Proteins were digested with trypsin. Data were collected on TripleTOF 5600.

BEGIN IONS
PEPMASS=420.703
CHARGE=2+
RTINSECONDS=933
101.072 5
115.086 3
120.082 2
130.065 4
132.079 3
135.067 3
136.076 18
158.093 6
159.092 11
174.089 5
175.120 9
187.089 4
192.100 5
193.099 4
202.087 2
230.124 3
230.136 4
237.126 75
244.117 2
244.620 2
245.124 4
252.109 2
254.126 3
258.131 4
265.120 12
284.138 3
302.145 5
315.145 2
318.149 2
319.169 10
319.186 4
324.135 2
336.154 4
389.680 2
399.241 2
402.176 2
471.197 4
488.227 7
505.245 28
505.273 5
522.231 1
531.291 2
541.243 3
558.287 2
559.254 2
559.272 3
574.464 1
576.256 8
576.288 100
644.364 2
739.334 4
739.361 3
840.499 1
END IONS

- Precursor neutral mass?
  839.391 Da, found by subtracting 1.00728 from the m/z and multiplying the difference by 2.

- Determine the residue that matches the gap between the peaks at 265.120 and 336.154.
  The gap equals 71.034 and corresponds to alanine (A), which has a residue mass of 71.037.

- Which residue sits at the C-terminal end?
  R, that is, arginine.

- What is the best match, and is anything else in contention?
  {"TYAWGSR": "very high"}

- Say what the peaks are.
  175.120: y1, 319.169: y3, 505.245: y4, 576.288: y5, 739.361: y6, 265.120: b2, 336.154: b3, 522.231: b4, 158.093: y1-NH3, 245.124: y2-NH3, 302.145: y3-NH3, 488.227: y4-NH3, 244.117: y4-H2O++, 244.620: y4-NH3++, 558.287: y5-H2O, 559.254: y5-NH3, 318.149: b3-H2O, 237.126: a2, 315.145: internal AWG, 402.176: internal AWGS, 136.076: immonium Y, 159.092: immonium W